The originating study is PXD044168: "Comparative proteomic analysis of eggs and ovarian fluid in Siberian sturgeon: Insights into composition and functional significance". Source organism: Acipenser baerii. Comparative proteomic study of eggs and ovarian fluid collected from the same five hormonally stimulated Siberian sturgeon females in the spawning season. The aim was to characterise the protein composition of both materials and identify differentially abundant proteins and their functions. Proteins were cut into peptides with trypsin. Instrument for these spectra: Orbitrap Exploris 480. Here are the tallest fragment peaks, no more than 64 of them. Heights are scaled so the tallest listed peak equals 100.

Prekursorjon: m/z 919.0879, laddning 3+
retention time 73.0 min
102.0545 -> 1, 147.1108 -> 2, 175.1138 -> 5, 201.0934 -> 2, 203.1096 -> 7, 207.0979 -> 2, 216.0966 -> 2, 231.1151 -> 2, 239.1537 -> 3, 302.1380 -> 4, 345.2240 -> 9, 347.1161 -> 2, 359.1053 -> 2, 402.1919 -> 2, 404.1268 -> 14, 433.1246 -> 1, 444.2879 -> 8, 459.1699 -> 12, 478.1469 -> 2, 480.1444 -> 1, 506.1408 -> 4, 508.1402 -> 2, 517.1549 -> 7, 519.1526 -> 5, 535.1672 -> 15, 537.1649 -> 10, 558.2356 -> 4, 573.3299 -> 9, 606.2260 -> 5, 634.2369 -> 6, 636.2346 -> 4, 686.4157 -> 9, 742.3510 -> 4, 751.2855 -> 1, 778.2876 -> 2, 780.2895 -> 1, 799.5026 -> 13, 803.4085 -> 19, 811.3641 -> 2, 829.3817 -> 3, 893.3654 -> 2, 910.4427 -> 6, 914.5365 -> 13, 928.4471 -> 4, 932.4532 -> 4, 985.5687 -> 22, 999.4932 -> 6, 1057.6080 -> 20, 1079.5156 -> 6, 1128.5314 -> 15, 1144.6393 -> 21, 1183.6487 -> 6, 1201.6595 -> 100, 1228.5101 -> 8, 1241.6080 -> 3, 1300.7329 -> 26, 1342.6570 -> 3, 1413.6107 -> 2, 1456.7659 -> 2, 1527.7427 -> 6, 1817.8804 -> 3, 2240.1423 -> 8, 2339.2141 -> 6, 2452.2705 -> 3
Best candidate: AYHEQLSVAEITNAC(mmts)FEPSNQMVK
ID confidence: 0.99
PTMs: methylthio (MMTS) blocking on C15 | Monoisotopic mass: 2754.2452 Da | Mass error: -1.2 ppm | Protein: Tubulin alpha-1C chain (EOD39_8755, A0A444U2W1) | Protein positions: 463-486 | Neutral mass: 2754.242 Da
Peak identities:
102.0545 -> 1 <imm(E)>, 147.1108 -> 2 <y1>, 175.1138 -> 5 <unknown>, 201.0934 -> 2 <unknown>, 203.1096 -> 7 <unknown>, 207.0979 -> 2 <unknown>, 216.0966 -> 2 <unknown>, 231.1151 -> 2 <unknown>, 239.1537 -> 3 <unknown>, 302.1380 -> 4 <unknown>, 345.2240 -> 9 <unknown>, 347.1161 -> 2 <unknown>, 359.1053 -> 2 <unknown>, 402.1919 -> 2 <unknown>, 404.1268 -> 14 <unknown>, 433.1246 -> 1 <unknown>, 444.2879 -> 8 <unknown>, 459.1699 -> 12 <unknown>, 478.1469 -> 2 <unknown>, 480.1444 -> 1 <unknown>, 506.1408 -> 4 <unknown>, 508.1402 -> 2 <unknown>, 517.1549 -> 7 <unknown>, 519.1526 -> 5 <unknown>, 535.1672 -> 15 <unknown>, 537.1649 -> 10 <unknown>, 558.2356 -> 4 <unknown>, 573.3299 -> 9 <unknown>, 606.2260 -> 5 <unknown>, 634.2369 -> 6 <unknown>, 636.2346 -> 4 <unknown>, 686.4157 -> 9 <unknown>, 742.3510 -> 4 <b6>, 751.2855 -> 1 <unknown>, 778.2876 -> 2 <unknown>, 780.2895 -> 1 <unknown>, 799.5026 -> 13 <unknown>, 803.4085 -> 19 <y7>, 811.3641 -> 2 <b7-H2O>, 829.3817 -> 3 <b7>, 893.3654 -> 2 <unknown>, 910.4427 -> 6 <b8-H2O>, 914.5365 -> 13 <unknown>, 928.4471 -> 4 <b8>, 932.4532 -> 4 <y8>, 985.5687 -> 22 <unknown>, 999.4932 -> 6 <b9>, 1057.6080 -> 20 <unknown>, 1079.5156 -> 6 <y9>, 1128.5314 -> 15 <b10>, 1144.6393 -> 21 <unknown>, 1183.6487 -> 6 <unknown>, 1201.6595 -> 100 <unknown>, 1228.5101 -> 8 <y10>, 1241.6080 -> 3 <b11>, 1300.7329 -> 26 <unknown>, 1342.6570 -> 3 <b12>, 1413.6107 -> 2 <y12>, 1456.7659 -> 2 <unknown>, 1527.7427 -> 6 <b14>, 1817.8804 -> 3 <unknown>, 2240.1423 -> 8 <unknown>, 2339.2141 -> 6 <unknown>, 2452.2705 -> 3 <unknown>